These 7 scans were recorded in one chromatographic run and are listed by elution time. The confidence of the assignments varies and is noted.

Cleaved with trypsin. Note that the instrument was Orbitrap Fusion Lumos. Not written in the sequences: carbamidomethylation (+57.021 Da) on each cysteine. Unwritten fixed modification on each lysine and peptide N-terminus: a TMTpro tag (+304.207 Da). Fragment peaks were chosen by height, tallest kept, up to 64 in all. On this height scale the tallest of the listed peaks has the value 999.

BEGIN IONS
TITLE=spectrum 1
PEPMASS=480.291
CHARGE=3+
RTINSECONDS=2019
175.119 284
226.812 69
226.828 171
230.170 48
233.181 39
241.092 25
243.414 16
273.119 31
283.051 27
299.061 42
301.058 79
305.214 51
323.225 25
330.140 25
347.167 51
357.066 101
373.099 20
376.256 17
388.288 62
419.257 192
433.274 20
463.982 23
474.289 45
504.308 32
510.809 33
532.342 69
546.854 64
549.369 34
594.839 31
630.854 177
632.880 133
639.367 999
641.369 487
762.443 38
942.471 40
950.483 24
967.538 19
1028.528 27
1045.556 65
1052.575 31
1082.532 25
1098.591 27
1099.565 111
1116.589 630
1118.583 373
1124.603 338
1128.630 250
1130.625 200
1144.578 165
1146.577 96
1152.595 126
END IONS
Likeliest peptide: NLQKGDR
Estimated confidence: 55%
Identified fragments:
- y1, 175.119
- y3, 347.167
- y6++, 510.809
- b1, 419.257
- b2, 532.342
- b4++, 546.854
- b6++, 632.880
- y2-NH3, 273.119
- y3-NH3, 330.140
- y4-NH3, 762.443
- precursor-H2O+++, 474.289
- cleaved tag, 305.214

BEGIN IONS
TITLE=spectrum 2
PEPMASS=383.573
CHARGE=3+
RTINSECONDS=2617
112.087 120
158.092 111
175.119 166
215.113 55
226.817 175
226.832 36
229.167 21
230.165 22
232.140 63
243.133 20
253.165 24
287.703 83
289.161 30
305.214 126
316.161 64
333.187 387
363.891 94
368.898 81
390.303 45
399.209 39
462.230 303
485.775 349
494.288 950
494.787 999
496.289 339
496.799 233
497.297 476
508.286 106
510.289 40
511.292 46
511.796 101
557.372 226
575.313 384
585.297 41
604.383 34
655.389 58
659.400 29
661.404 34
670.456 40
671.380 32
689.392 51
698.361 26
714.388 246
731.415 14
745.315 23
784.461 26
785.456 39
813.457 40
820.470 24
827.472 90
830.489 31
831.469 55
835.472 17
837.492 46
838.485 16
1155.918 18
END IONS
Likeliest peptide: LRLETGR
Estimated confidence: 99%
Identified fragments:
- y1, 175.119
- y2, 232.140
- y3, 333.187
- y4, 462.230
- y5, 575.313
- y6, 731.415
- b2++, 287.703
- y1-NH3, 158.092
- y2-NH3, 215.113
- y3-NH3, 316.161
- y6-NH3, 714.388
- b2-NH3, 557.372
- b3-NH3, 670.456
- a1, 390.303
- R-NH3 immonium, 112.087
- cleaved tag, 305.214

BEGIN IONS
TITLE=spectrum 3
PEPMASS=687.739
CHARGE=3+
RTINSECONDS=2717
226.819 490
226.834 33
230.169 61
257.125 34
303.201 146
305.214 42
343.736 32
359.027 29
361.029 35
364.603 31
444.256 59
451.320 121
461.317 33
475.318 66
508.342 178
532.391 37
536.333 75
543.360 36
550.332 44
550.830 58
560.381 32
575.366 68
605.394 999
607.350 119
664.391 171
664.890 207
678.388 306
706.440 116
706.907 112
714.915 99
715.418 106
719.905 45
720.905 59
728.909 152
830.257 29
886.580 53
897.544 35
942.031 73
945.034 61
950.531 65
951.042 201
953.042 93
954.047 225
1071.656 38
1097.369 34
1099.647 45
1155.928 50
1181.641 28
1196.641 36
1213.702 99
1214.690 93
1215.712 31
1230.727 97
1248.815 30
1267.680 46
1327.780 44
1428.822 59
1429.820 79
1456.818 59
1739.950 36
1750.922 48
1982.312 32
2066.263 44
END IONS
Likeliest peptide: unidentified

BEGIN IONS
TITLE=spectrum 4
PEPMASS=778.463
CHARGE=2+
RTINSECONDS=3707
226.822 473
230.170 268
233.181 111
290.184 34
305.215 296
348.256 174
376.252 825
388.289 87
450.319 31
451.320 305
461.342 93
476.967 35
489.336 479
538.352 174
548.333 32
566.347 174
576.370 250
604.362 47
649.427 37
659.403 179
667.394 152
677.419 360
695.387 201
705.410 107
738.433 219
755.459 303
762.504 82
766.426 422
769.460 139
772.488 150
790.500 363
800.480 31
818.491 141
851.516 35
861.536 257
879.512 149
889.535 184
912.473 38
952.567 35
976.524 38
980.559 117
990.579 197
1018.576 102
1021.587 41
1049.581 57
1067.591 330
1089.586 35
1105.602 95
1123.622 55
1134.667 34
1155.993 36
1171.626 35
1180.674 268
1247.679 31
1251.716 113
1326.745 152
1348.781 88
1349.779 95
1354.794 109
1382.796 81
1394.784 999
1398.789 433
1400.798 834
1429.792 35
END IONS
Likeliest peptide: unidentified

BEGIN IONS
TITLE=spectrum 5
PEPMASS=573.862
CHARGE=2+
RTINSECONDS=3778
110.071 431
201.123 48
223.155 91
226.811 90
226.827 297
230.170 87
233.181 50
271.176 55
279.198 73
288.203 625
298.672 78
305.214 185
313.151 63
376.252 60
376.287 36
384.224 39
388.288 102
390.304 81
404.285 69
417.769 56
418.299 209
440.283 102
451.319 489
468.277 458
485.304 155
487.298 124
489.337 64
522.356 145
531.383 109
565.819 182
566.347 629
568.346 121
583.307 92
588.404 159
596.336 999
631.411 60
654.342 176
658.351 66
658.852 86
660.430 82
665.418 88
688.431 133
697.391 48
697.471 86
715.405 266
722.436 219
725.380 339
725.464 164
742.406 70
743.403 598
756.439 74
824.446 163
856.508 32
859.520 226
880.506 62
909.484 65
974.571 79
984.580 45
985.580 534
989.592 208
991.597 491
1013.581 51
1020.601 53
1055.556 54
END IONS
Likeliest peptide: no reliable match

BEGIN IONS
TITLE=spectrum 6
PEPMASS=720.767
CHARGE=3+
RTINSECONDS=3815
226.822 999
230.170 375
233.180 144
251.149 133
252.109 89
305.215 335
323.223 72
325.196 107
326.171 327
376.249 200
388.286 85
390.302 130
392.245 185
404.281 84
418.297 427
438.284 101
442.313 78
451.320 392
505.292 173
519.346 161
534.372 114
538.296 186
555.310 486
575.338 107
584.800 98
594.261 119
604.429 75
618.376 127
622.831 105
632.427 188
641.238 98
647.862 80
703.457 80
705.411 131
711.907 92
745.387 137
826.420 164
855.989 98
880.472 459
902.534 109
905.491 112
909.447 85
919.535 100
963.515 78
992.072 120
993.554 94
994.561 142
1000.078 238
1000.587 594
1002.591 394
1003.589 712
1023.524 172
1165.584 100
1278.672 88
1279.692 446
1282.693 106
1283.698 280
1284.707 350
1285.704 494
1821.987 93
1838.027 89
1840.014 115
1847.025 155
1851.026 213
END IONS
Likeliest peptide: AEISAEGMALKK
Estimated confidence: 90%
Identified fragments:
- y1, 451.320
- y2++, 442.313
- y4++, 534.372
- b1, 376.249
- b2, 505.292
- b3, 618.376
- b4, 705.411
- b6, 905.491
- cleaved tag, 305.215

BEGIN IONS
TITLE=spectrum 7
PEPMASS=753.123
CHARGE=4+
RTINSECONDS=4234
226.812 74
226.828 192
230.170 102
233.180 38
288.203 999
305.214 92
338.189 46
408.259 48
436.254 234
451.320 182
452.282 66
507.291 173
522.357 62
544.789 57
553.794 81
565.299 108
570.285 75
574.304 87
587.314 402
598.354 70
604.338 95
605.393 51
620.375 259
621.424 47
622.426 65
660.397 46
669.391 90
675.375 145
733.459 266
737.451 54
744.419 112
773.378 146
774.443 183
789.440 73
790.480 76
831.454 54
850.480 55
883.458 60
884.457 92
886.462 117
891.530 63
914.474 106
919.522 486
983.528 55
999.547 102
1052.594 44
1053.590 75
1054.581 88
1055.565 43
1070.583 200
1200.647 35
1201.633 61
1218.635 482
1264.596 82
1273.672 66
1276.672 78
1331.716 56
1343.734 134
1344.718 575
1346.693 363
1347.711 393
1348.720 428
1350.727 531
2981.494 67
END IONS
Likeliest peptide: NGQAVGTNTIGSSEACMLGGMAM[+15.9949]K
Estimated confidence: 90%
Identified fragments:
- y1, 451.320
- y2, 598.354
- y3, 669.391
- y6, 914.474
- b3, 604.338
- b4, 675.375
- b5, 774.443
- y3-CH4SO, 605.393
- y6-CH4SO, 850.480
- b3-NH3, 587.314
- cleaved tag, 305.214
Probable co-eluting peptide: MALIGEPSDLR [z=2] - y2 288.203, b2 507.291, b3 620.375, b4 733.459, y7 773.378, b5 790.480, y8 886.462, b6 919.522, y9 999.547, y10 1070.583, b9 1218.635, b10 1331.716